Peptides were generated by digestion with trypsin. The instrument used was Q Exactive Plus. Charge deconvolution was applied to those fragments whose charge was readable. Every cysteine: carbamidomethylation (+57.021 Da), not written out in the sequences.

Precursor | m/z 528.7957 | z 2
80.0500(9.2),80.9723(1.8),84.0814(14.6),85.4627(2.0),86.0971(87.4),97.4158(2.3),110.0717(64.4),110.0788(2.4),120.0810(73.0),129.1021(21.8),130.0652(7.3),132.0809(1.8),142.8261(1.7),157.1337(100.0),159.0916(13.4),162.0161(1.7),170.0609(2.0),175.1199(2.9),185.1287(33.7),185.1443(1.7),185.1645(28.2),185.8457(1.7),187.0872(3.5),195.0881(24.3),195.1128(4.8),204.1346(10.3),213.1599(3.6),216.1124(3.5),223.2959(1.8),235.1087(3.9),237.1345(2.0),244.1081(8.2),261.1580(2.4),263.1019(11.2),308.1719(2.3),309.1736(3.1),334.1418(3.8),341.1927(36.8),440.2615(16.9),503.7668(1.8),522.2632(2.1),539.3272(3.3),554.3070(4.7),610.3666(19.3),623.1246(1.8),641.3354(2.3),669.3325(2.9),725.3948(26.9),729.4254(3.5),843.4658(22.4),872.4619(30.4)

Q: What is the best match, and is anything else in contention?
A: ALFDAVVHGK
Confidence in the match: confident, 99%

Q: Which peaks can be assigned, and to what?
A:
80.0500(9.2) [?],80.9723(1.8) [?],84.0814(14.6) [imm(K-NH3)],85.4627(2.0) [?],86.0971(87.4) [imm(L/I)],97.4158(2.3) [?],110.0717(64.4) [imm(H)],110.0788(2.4) [?],120.0810(73.0) [imm(F)],129.1021(21.8) [y1-H2O+],130.0652(7.3) [?],132.0809(1.8) [?],142.8261(1.7) [?],157.1337(100.0) [a2+],159.0916(13.4) [?],162.0161(1.7) [?],170.0609(2.0) [?],175.1199(2.9) [?],185.1287(33.7) [b2+],185.1443(1.7) [?],185.1645(28.2) [?],185.8457(1.7) [?],187.0872(3.5) [?],195.0881(24.3) [internal-HG],195.1128(4.8) [?],204.1346(10.3) [y2+],213.1599(3.6) [?],216.1124(3.5) [?],223.2959(1.8) [?],235.1087(3.9) [internal-FD-CO],237.1345(2.0) [internal-VH],244.1081(8.2) [?],261.1580(2.4) [internal-LF],263.1019(11.2) [internal-FD],308.1719(2.3) [?],309.1736(3.1) [?],334.1418(3.8) [internal-FDA],341.1927(36.8) [y3+],440.2615(16.9) [y4+],503.7668(1.8) [?],522.2632(2.1) [?],539.3272(3.3) [y5+],554.3070(4.7) [?],610.3666(19.3) [y6+],623.1246(1.8) [?],641.3354(2.3) [?],669.3325(2.9) [?],725.3948(26.9) [y7+],729.4254(3.5) [?],843.4658(22.4) [?],872.4619(30.4) [y8+]

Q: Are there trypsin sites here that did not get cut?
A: No site was missed.

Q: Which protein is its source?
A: Branched-chain-amino-acid aminotransferase (ilvE2, A0A060HII9), residues 289 to 298.

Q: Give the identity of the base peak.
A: The annotation at m/z 157.1337 is a2+, which stands for the first 2 residues (AL), charge 1+, minus CO.